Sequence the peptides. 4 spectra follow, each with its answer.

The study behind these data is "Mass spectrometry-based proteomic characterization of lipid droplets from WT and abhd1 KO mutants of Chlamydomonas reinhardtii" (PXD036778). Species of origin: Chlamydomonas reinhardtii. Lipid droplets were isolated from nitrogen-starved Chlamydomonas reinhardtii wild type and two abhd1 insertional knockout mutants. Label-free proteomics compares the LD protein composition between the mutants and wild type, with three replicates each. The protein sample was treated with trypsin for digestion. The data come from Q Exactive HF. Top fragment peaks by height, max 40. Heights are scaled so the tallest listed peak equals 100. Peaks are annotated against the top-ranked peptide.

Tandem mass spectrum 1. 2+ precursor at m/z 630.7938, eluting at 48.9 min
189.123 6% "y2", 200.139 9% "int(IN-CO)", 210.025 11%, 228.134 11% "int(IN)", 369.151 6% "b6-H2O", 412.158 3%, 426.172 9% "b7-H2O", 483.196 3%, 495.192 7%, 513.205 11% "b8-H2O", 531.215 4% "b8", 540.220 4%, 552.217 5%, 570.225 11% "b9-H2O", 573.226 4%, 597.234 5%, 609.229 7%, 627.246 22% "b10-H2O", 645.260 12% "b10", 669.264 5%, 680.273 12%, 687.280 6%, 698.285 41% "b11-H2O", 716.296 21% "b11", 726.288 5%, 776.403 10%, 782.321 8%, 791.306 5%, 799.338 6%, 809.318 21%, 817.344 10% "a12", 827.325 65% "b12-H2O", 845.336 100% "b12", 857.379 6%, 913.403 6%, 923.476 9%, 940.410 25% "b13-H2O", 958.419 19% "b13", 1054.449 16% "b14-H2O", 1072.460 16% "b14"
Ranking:
* TGGGGGGSGGAEINLG	good, 90%

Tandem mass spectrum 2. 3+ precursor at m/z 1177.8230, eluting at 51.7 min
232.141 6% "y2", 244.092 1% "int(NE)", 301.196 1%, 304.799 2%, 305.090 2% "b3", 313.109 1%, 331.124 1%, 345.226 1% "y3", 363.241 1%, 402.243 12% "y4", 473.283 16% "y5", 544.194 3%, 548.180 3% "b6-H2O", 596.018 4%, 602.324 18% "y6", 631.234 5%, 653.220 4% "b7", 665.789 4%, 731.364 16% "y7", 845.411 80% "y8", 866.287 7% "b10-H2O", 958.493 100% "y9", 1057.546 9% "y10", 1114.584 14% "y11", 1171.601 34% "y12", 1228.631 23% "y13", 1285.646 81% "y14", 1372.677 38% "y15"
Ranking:
* C[Carbamidomethyl]GSSSSSSGSSSSSGSSSSSSSSSSSGGGGVLNEEAGLGR	good, 90%

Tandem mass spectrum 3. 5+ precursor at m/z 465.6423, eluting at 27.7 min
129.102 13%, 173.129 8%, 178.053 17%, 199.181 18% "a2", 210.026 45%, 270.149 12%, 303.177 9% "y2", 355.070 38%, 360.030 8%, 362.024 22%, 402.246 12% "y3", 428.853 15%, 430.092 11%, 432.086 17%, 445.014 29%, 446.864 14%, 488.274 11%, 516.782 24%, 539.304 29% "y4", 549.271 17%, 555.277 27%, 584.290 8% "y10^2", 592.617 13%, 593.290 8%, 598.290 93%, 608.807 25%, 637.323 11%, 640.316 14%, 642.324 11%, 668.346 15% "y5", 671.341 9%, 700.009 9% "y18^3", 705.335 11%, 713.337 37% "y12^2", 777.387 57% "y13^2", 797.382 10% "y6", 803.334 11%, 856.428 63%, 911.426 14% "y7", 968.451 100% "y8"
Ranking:
* IISSIEQKEEAKGNEEHVQR	firm, 99%

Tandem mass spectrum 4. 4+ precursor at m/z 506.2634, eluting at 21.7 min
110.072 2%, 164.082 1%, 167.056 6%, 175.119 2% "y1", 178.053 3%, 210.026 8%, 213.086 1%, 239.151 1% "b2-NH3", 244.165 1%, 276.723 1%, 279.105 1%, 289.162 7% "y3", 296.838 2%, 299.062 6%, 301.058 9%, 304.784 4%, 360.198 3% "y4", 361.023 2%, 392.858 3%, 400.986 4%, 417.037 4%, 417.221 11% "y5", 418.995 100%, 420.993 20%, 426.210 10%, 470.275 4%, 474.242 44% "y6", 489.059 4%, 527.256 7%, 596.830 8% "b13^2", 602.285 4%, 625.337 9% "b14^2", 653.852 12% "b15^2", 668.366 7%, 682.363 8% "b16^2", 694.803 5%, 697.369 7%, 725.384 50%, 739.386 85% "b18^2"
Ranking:
* VRLTPSRPGGGGGGGGGGAGGAGGR	good, 90%